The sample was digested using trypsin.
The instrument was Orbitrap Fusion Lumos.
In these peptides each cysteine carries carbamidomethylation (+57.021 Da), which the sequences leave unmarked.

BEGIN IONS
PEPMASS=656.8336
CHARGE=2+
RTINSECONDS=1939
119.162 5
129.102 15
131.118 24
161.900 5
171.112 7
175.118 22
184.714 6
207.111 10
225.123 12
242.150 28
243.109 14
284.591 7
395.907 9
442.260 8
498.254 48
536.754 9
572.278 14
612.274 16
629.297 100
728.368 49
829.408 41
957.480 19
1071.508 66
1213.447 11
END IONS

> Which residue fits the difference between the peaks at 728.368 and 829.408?
For a gap of 101.040, the match is threonine (T), with residue mass 101.048.

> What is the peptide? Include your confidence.
LQNQTVGPNGER, 99%

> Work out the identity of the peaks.
175.118 is y1, 225.123 is b2-NH3, 242.150 is b2, 243.109 is int QN, 572.278 is y5, 612.274 is y6-NH3, 629.297 is y6, 728.368 is y7, 829.408 is y8, 957.480 is y9, 1071.508 is y10

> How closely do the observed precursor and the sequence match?
The calculated m/z comes out at 656.8338, for an error of -0.4 ppm.

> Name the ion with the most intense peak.
m/z 629.297 is assigned as y6, that is, the last 6 residues (GPNGER), charge 1+.